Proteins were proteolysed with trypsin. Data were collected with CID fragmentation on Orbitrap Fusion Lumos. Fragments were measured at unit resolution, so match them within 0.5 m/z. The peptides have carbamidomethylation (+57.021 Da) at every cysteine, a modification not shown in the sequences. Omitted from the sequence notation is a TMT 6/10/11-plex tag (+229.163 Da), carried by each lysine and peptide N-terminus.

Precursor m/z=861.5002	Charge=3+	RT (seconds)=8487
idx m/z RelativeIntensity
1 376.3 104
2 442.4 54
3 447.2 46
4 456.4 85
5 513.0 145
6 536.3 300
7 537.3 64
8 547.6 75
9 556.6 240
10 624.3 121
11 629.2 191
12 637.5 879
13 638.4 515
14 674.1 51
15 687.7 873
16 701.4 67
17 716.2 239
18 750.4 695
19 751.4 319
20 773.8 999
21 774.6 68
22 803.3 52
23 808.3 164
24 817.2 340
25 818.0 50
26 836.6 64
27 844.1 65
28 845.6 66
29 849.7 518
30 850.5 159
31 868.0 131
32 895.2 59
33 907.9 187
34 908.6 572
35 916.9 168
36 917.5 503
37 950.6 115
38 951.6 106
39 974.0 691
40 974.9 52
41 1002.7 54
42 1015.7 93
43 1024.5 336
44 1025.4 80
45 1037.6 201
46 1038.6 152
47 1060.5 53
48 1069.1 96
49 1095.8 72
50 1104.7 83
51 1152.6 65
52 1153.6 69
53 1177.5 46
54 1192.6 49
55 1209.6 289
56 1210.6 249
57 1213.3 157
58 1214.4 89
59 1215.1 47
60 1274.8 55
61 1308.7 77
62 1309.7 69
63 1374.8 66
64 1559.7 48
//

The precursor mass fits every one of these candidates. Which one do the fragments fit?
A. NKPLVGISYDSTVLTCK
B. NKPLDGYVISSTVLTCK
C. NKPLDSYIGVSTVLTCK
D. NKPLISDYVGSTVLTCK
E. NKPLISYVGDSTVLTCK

Option E. Matched ions (b and y): 17 for A, 16 for B, 16 for C, 18 for D and 23 for E.

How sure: 99%
Fragment matches: 376.3 [y(1)] | 456.4 [b(4) 2+] | 513.0 [b(5) 2+] | 536.3 [y(2)] | 537.3 [y(2) isotope] | 556.6 [b(6) 2+] | 637.5 [y(3)] | 687.7 [b(8) 2+] | 701.4 [b(2)] | 716.2 [b(9) 2+] | 750.4 [y(4)] | 751.4 [y(4) isotope] | 773.8 [b(10) 2+] | 808.3 [b(11)-H2O 2+ or b(11)-NH3 2+] | 817.2 [b(11) 2+] | 836.6 [y(13) 2+] | 849.7 [y(5)] | 850.5 [y(5) isotope] | 907.9 [b(13)-H2O 2+] | 916.9 [b(13) 2+] | 950.6 [y(6)] | 974.0 [b(14) 2+] | 1024.5 [b(15) 2+] | 1037.6 [y(7)] | 1038.6 [y(7) isotope] | 1152.6 [y(8)] | 1192.6 [y(9)-NH3] | 1209.6 [y(9)] | 1210.6 [y(9) isotope] | 1274.8 [b(7)] | 1308.7 [y(10)] | 1309.7 [y(10) isotope]